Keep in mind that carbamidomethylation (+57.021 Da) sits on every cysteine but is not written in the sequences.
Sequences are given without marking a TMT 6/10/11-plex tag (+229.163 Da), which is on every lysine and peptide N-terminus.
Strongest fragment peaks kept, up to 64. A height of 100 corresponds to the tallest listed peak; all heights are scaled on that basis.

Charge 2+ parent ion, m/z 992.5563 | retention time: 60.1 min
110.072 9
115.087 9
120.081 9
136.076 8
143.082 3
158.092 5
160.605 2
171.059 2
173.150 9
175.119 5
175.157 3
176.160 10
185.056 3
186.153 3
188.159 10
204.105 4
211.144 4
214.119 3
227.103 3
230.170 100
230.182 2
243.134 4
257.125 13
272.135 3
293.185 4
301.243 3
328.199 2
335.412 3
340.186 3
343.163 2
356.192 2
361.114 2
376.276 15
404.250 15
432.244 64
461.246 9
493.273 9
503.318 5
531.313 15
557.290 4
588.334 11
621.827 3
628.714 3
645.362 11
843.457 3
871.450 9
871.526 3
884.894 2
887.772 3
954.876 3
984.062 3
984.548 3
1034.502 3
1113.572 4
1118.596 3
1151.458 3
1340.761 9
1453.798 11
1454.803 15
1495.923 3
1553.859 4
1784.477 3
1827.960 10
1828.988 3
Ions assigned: 175.12: y1+, 461.25: y5+, 871.53: y9+, 1453.80: y15+, 432.24: b1+, 531.31: b2+, 588.33: b3+, 645.36: b4+, 871.45: b6+, 1113.57: b8+, 158.09: y1-NH3+, 272.14: y3-NH3+, 404.25: a1+, 503.32: a2+, 843.46: a6+, 214.12: int VGG, 340.19: int PEI, 230.17: cleaved tag, 1454.80: y15+ iso1
Leading candidate: W[Oxidation]VGGPEIELIAIATGGR, probability 0.90
Explained intensity: 58%; Backbone bonds with an ion: 8 of 16; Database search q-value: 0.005; Neutral mass: 1983.098 Da; Order not fixed by the main ion series: P5-E6, I7-E8, L9-I12, A13-G16

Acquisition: The origin of the sample is Mus musculus. Sample details: strain: C57BL/6 background; material: tibialis anterior muscle; health: mixed: healthy and Duchenne muscular dystrophy models; multiplexed genotypes: wild type, mdx, mdx52 (3 mice each); fraction: IEF fraction 52. Protease used: trypsin. Acquired on Q Exactive with HCD.